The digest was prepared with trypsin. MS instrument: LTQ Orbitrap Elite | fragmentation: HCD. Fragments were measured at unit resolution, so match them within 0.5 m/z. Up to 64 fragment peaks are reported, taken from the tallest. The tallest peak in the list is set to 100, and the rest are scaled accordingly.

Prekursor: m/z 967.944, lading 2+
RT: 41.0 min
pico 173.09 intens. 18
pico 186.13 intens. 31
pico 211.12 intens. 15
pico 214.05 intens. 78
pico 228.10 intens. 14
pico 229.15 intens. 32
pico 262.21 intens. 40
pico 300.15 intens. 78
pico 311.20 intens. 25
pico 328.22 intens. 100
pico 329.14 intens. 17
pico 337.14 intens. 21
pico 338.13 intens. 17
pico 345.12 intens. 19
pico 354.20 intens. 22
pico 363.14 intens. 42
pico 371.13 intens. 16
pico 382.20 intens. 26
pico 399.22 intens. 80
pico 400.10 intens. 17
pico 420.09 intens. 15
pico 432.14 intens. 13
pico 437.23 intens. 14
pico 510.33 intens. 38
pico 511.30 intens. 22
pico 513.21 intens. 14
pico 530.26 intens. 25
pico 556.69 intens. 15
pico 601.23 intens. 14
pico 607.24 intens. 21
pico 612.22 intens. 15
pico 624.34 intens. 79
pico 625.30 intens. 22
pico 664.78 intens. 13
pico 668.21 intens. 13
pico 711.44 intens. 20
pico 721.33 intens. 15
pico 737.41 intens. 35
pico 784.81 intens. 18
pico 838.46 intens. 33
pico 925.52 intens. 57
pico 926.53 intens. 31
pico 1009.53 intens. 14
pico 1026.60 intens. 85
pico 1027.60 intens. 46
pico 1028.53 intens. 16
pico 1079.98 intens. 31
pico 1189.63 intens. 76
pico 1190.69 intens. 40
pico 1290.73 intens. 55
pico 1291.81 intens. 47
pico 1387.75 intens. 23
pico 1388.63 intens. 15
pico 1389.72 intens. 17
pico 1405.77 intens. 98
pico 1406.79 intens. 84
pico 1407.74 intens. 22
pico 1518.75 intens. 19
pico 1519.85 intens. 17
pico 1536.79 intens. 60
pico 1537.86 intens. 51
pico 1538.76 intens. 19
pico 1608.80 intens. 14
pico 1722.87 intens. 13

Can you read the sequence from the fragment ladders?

A neutral mass of 1933.873 Da follows from the precursor at m/z 967.944 with charge 2+.

Here is the y series, read from the C-terminus and starting from water plus a proton (19.018):
y2 262.21: +243.19 = a gap consistent with D + K/Q, or E + N, or G + W, or R + S
y3 363.14: +100.93 = T
y4 510.33: +147.19 = F
y5 624.34: +114.01 = N
y6 737.41: +113.07 = L/I
y7 838.46: +101.05 = T
y8 925.52: +87.06 = S
y9 1026.60: +101.08 = T
y10 1189.63: +163.03 = Y
y11 1290.73: +101.10 = T
y12 1405.77: +115.04 = D
y13 1536.79: +131.02 = M
The whole peptide (MH+) lies 398.09 above the last y ion, matching residues not identified by this step

The b-ion series, read from the N-terminus, with a start of 1.007 (one proton):
b2 214.05: +213.04 = a gap consistent with G + R, or N + V
b3 328.22: +114.17 = N
b4 399.22: +71.00 = A
b5 530.26: +131.04 = M

That gives <gap 213.04>NAMDTYTSTLNFT<gap 243.19>; these steps do not settle the rest. Each L may be isoleucine.

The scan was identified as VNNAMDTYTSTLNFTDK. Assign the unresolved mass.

VN accounts for the 213.04 gap (calc. 213.111).
DK accounts for the 243.19 gap (calc. 243.122).
Total: 1933.873 Da calculated, 1933.873 Da from the precursor.

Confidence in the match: near certain
Explained peaks:
ion	m/z
y2	262.21
y3	363.14
y4	510.33
y5	624.34
y6	737.41
y7	838.46
y8	925.52
y9	1026.60
y10	1189.63
y11	1290.73
y12	1405.77
y13	1536.79
b2	214.05
b3	328.22
b4	399.22
b5	530.26
y5-NH3	607.24
y9-NH3	1009.53
y12-H2O	1387.75
y13-H2O	1518.75
b3-NH3	311.20
b4-NH3	382.20
b5-NH3	513.21
a2	186.13
a3	300.15
b4 isotope	400.10
y5 isotope	625.30
y8 isotope	926.53
y9 isotope	1027.60
y10 isotope	1190.69
y11 isotope	1291.81
y12 isotope	1406.79
y13-H2O isotope	1519.85
y13 isotope	1537.86